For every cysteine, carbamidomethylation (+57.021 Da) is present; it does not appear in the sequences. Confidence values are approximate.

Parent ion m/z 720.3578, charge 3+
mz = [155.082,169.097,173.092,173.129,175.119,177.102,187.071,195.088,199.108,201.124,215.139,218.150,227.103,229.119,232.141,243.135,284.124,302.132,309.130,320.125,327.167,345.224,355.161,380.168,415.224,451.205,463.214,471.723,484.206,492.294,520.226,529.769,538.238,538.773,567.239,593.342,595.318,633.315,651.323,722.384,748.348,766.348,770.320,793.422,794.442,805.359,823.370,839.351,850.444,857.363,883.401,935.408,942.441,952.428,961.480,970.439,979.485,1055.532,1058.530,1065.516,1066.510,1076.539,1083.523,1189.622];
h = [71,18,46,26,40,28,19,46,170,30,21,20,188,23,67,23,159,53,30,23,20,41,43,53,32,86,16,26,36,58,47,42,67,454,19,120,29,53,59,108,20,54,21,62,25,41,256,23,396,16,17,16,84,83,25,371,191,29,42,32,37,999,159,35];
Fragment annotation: internal SI-CO = 173.129, y1 = 175.119, internal EG = 187.071, b2 = 195.088, internal PE-CO = 199.108, internal SI = 201.124, internal PE = 227.103, internal ID = 229.119, y2 = 232.141, internal PEG = 284.124, b3 = 309.130, internal DGF = 320.125, y3 = 345.224, internal PEGA = 355.161, b4 = 380.168, b5 = 451.205, internal PEGAE = 484.206, y4 = 492.294, b6-H2O = 520.226, y10-H2O 2+ = 529.769, b6 = 538.238, y10 2+ = 538.773, y5 = 593.342, y11 2+ = 595.318, b7-H2O = 633.315, b7 = 651.323, y6 = 722.384, b8 = 766.348, y7 = 793.422, b9-H2O = 805.359, b9 = 823.370, y8 = 850.444, a10 = 942.441, b10-H2O = 952.428, y9-H2O = 961.480, b10 = 970.439, y9 = 979.485, a11 = 1055.532, y10-H2O = 1058.530, b11-H2O = 1065.516, b11-H2O M+1 = 1066.510, y10 = 1076.539, b11 = 1083.523, y11 = 1189.622
Best hit: GHNAASIDGFLPEGAETFLGR
Certainty: very high, 99%
PTMs: none; Monoisotopic mass: 2158.0443 Da; Explained intensity: 90%; Cleavages seen: 19 of 20; From protein: Pseudoazurin (Pden_2983, A1B6C2); Taxon: Paracoccus denitrificans; Measured neutral mass: 2158.052 Da; Residues whose order the peaks leave open: G1-H2

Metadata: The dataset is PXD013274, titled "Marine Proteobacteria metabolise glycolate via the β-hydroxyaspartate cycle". This one is from Paracoccus denitrificans PD1222. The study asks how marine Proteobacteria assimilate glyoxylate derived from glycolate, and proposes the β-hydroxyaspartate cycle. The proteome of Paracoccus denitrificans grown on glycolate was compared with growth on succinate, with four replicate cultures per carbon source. The sample: strain: PD1222; material: cells; time: mid-exponential phase; extract: SDS lysate, tryptic peptides (SP3). Protein digestion was performed with trypsin. MS/MS acquired on Q Exactive.